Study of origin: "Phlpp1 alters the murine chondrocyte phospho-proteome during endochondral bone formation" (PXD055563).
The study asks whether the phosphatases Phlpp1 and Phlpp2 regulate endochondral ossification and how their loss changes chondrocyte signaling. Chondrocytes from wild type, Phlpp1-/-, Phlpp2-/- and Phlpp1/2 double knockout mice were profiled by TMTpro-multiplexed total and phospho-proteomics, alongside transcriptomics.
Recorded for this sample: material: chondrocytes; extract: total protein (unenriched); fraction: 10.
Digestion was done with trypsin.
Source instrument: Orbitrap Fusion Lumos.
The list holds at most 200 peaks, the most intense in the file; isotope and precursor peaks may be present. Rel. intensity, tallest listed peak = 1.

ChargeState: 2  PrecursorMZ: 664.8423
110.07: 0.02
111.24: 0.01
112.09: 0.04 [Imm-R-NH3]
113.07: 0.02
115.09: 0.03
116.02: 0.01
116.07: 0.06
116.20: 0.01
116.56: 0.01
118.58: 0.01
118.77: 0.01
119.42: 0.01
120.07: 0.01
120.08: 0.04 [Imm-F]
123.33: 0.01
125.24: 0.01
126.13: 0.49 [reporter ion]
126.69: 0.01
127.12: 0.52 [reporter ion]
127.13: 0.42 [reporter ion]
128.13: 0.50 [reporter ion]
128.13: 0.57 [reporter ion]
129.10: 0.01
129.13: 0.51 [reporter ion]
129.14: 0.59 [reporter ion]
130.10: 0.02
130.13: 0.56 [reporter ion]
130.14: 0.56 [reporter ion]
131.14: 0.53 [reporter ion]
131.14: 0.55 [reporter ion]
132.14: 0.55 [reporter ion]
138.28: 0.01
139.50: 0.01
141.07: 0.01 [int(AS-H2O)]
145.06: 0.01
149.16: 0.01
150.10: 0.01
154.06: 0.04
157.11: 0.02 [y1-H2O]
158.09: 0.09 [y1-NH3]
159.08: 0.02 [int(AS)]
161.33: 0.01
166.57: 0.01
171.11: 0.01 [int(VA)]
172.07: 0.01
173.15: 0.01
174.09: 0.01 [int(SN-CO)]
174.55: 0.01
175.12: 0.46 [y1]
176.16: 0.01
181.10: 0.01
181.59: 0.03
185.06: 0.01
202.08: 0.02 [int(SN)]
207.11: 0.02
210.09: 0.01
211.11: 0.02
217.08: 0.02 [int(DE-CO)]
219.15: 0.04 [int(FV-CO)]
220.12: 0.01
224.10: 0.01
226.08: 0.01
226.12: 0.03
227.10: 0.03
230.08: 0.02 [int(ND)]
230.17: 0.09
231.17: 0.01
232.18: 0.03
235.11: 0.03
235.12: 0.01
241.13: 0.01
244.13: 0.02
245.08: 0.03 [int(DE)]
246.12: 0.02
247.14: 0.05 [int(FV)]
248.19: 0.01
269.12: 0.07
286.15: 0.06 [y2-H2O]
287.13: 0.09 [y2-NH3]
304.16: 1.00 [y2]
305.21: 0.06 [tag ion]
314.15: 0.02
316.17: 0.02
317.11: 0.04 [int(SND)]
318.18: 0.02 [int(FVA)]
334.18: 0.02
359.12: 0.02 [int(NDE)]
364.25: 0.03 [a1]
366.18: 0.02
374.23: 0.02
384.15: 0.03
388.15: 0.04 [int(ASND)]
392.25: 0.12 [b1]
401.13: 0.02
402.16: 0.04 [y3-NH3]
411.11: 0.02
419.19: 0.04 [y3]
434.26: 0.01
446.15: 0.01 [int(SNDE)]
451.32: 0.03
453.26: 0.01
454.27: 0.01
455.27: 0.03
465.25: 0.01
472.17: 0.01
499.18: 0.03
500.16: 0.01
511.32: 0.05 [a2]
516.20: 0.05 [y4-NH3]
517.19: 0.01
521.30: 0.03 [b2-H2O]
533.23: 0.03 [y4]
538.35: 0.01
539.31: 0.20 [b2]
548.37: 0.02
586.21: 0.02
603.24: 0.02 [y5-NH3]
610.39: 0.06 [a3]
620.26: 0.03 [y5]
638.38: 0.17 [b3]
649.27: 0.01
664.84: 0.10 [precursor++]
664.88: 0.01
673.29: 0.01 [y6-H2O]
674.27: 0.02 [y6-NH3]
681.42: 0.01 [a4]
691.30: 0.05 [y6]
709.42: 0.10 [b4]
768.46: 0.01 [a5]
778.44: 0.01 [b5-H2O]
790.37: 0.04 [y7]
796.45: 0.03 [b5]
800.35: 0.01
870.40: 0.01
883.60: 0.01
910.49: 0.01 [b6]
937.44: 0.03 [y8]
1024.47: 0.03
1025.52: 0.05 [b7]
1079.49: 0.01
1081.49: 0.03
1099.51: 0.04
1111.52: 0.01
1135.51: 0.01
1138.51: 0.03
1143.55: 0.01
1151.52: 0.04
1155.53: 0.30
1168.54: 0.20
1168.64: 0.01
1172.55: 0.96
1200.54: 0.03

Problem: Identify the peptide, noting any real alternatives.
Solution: [TMTpro]-SFVASNDER
Assignment confidence: 99%

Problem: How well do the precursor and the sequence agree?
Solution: m/z (calc) = 664.8419; error = +0.6 ppm.

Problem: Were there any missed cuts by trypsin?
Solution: Zero missed sites.

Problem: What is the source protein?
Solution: Plexin-B2 (Plxnb2, B2RXS4), residues 142 to 150.